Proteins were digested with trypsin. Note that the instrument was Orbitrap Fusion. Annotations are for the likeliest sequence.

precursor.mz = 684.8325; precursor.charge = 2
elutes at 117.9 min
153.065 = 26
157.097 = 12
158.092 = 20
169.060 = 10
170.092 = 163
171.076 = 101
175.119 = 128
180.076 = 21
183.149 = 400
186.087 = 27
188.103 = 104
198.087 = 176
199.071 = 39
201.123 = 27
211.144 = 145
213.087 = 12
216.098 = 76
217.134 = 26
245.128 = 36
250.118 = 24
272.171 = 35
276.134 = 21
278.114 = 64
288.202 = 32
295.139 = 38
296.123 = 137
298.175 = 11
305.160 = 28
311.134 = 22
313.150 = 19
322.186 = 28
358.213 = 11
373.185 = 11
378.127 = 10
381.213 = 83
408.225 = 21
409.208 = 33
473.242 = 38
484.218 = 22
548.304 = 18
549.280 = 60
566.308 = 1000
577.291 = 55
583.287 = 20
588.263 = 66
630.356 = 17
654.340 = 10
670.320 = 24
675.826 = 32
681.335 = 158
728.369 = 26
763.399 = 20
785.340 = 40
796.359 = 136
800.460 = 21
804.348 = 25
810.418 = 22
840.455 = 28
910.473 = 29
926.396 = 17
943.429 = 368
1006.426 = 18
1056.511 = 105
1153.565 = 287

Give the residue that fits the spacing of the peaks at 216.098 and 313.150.
Gap of 97.052 observed, consistent with residue mass 97.053 for proline (P).

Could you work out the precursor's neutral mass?
1367.650 Da, which is the difference m/z − 1.00728 multiplied by 2.

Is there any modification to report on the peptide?
No reportable modification.

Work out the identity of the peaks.
  566.308 y4+
  183.149 internal PI-CO
  943.429 y7+
  1153.565 y9+
  198.087 b2-H2O+
  681.335 y5+
  211.144 internal PI
  296.123 b3-NH3+
  796.359 y6+
  175.119 y1+
  1056.511 y8+
  188.103 a2+
  216.098 b2+
  588.263 internal PIFDD
  549.280 y4-NH3+
  577.291 y9++
  785.340 b7-H2O+
  199.071 b2-NH3+
  473.242 internal PIFD
  295.139 b3-H2O+
  245.128 internal PF
  409.208 b4-NH3+
  675.826 p-H2O++
  322.186 y2+
  305.160 y2-NH3+
  217.134 internal PF-CO
  670.320 b6-H2O+
  408.225 b4-H2O+
  158.092 y1-NH3+
  313.150 b3+
  926.396 y7-NH3+
  213.087 internal DP
  298.175 internal SPI
  358.213 internal PIF
  378.127 internal FDD

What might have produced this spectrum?
QSPIFDDPFFR
Confidence: confident
Looks chimeric with: QPFQVAGVEGQFDVMATVK, charge 3, m/z 684.35; its peaks: b3+ 373.185, b7+ 728.369, y7+ 763.399, y8+ 910.473